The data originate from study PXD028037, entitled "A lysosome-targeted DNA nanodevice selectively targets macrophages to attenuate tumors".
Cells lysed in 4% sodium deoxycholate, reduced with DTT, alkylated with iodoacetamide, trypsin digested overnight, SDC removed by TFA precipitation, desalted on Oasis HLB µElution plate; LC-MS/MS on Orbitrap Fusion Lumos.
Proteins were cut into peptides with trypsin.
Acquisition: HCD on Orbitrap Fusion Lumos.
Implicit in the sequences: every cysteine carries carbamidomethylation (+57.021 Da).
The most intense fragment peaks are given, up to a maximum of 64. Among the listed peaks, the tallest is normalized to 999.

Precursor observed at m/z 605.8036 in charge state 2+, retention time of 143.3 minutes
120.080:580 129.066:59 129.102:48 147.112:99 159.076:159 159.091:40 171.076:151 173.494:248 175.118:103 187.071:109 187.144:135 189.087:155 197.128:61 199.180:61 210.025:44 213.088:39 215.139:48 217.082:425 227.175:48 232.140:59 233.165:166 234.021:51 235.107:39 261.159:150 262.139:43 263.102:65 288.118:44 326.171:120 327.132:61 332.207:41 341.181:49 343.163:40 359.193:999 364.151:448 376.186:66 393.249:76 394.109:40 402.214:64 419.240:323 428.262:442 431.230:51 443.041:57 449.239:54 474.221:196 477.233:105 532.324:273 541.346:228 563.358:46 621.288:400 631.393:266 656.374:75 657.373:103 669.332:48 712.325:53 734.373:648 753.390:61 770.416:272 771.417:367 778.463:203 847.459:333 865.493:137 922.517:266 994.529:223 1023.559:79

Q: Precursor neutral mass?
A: The value is 1209.593 Da, the product of (m/z − 1.00728) and 2.

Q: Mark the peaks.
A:
- y1, 147.112
- y2, 262.139
- y3, 359.193
- y4, 474.221
- y5, 621.288
- y6, 734.373
- y7, 847.459
- y8, 994.529
- b2, 217.082
- b3, 364.151
- b4, 477.233
- y1-H2O, 129.102
- y3-H2O, 341.181
- a2, 189.087
- a4, 449.239
- int LI-CO, 199.180
- int DP, 213.088
- int LI, 227.175
- int FL-CO, 233.165
- int DF-CO, 235.107
- int FL, 261.159
- int DF, 263.102
- int DFL, 376.186
- imm. F, 120.080

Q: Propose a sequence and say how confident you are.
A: {"TDFLIFDPDK": "99%"}

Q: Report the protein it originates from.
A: Heparanase (Hpse, Q6YGZ1), residues 91 to 100.

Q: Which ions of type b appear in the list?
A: b2, b3 and b4.

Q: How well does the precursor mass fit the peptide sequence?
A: Against the calculated m/z of 605.8032, the error is +0.7 ppm.